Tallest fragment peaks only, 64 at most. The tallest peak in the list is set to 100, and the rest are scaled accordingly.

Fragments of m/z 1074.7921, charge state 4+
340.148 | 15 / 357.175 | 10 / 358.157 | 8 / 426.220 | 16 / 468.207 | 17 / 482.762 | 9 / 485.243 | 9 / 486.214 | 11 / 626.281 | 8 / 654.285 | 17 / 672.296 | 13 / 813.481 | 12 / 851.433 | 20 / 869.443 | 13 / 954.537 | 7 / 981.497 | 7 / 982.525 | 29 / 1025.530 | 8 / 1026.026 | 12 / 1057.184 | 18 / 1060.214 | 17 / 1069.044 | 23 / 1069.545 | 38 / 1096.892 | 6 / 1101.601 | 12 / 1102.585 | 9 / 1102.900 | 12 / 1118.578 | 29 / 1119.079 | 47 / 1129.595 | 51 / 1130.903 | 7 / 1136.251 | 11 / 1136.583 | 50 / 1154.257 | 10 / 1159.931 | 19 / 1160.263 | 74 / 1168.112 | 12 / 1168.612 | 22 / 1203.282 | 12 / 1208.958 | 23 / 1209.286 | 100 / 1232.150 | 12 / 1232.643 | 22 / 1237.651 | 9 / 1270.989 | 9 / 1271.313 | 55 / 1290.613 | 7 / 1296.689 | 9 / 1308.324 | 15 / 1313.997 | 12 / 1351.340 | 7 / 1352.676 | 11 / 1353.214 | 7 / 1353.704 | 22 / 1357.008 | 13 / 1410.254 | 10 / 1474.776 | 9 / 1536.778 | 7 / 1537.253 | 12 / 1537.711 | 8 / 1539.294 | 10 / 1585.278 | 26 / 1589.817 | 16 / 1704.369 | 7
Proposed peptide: EVEQWFATQTEELNKQVVSSSEQLQSYQAEIIELRR [90%]
Modified residues: none; Formula: C187H295N51O65; Theoretical neutral mass: 4295.1346 Da; Precursor error: +1.1 ppm; Explained intensity: 40%; Backbone bonds with an ion: 12 of 35; Precursor neutral mass: 4295.139 Da
Annotation:
340.148	b3-18
357.175	int. VEQ
358.157	b3
468.207	b4-18
486.214	b4
654.285	b5-18
672.296	b5
1025.530	y17^2
1026.026	y17^2+i
1069.044	y18^2
1069.545	y18^2+i
1102.585	y28^3
1118.578	y19^2
1119.079	y19^2+i
1136.251	y29^3
1159.931	y30^3
1160.263	y30^3+i
1168.112	y20^2
1168.612	y20^2+i
1208.958	y31^3
1232.150	y21^2
1232.643	y21^2+i
1270.989	y32^3
1353.214	y23^2

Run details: The study's record names Homo sapiens and Mus musculus. Peptides were generated by digestion with trypsin. Instrument = Q Exactive.